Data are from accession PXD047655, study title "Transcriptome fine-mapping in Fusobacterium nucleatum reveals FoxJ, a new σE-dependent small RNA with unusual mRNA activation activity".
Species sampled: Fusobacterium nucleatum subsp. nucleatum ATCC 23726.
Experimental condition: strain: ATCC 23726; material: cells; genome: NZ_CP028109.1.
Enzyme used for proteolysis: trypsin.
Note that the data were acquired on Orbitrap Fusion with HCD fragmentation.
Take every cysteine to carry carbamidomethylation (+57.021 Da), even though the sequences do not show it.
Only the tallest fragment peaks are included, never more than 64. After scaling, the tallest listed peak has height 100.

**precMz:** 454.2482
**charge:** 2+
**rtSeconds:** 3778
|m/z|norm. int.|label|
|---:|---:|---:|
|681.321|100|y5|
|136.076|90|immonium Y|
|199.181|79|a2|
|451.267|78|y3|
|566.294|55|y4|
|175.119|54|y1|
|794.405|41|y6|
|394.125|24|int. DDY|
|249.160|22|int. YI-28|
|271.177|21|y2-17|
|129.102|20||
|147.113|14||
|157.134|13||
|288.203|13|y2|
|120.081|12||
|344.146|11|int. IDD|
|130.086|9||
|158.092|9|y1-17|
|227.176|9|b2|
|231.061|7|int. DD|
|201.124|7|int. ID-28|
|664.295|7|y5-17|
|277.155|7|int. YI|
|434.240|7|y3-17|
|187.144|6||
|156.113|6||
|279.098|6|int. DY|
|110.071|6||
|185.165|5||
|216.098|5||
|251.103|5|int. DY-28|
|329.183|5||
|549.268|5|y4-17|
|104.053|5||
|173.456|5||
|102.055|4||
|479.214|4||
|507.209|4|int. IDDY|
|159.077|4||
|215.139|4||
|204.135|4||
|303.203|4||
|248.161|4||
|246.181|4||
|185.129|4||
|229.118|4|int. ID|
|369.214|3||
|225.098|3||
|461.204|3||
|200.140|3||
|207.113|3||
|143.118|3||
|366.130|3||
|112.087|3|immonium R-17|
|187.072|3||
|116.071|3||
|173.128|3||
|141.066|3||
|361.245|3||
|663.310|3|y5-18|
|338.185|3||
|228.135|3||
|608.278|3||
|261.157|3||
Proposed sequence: IIDDYIR
Certainty: 0.99
Mods: none
Mass error: +0.8 ppm
Backbone bonds with an ion: 6 of 6
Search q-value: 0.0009
From protein: Methionine aminopeptidase (map, D5RBQ2)
Location: 44-50
Observed mass: 906.482 Da
Order taken from the database: none